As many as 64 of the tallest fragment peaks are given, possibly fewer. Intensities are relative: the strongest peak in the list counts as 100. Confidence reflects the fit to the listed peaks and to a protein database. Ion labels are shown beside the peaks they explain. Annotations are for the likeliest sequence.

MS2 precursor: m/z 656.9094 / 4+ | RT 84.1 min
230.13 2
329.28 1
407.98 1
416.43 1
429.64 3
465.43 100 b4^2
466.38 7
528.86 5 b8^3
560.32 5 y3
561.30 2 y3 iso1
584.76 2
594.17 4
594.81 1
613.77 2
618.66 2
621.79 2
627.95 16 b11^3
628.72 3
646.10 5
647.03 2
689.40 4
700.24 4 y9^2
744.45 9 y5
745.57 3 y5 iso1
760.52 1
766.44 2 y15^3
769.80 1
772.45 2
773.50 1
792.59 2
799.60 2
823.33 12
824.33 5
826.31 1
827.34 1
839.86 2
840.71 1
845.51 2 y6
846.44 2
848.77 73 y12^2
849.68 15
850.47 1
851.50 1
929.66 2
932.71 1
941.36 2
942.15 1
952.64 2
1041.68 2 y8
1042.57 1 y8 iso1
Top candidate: (+229.16)-VQK(+229.16)DPSIK(+229.16)PVTPSPSK(+229.16) (0.99)
Formula: C108[13C]16H210N24[15N]4O32
Calculated monoisotopic mass: 2623.6084 Da
Precursor mass error: +0.0 ppm
Explained intensity: 69%
Backbone bonds with an ion: 7 of 15
Source protein: Inactive tyrosine-protein kinase PEAK1 (PEAK1, Q9H792)
Species: Homo sapiens

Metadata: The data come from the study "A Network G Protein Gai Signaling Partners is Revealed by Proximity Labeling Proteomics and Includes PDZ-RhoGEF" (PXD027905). This one is from Homo sapiens. Proteolysis: trypsin. Instrument: Orbitrap Fusion; fragmentation: CID. Expect fragment mass errors of up to 0.5 m/z.